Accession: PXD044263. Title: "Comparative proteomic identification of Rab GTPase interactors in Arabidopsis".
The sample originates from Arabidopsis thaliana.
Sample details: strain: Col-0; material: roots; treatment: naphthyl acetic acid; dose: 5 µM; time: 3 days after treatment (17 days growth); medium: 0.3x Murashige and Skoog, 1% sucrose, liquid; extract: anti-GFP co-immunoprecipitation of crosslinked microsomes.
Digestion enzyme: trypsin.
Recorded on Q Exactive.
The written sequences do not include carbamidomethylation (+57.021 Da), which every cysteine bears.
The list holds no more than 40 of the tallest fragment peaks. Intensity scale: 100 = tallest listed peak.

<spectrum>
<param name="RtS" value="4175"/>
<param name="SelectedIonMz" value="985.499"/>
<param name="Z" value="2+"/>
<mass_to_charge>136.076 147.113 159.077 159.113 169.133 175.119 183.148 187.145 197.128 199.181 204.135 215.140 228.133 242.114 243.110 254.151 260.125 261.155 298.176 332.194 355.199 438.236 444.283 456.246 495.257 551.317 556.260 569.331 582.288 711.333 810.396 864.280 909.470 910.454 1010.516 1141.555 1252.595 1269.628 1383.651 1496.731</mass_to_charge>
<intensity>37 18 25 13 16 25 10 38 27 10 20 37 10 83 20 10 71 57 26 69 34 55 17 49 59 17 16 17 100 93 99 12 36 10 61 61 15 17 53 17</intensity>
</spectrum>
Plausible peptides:
1) TGTLTLNQMTVVESYAGGK	0.99
PTMs: none | Molecular formula: C84H140N22O30S | Monoisotopic mass: 1968.9826 Da | Bonds covered: 16 of 18 | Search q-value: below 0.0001 | Neutral mass: 1968.983 Da
Explained peaks:
- 136.076: Y immonium
- 147.113: y1
- 159.077: b2
- 187.145: internal TL-CO
- 197.128: internal TL-H2O
- 204.135: y2
- 215.140: internal TL
- 228.133: internal LN
- 242.114: b3-H2O
- 243.110: internal NQ
- 260.125: b3
- 261.155: y3
- 332.194: y4
- 355.199: b4-H2O
- 456.246: b5-H2O
- 495.257: y5
- 569.331: b6-H2O
- 582.288: y6
- 711.333: y7
- 810.396: y8
- 909.470: y9
- 1010.516: y10
- 1141.555: y11
- 1252.595: y12-NH3
- 1269.628: y12
- 1383.651: y13
- 1496.731: y14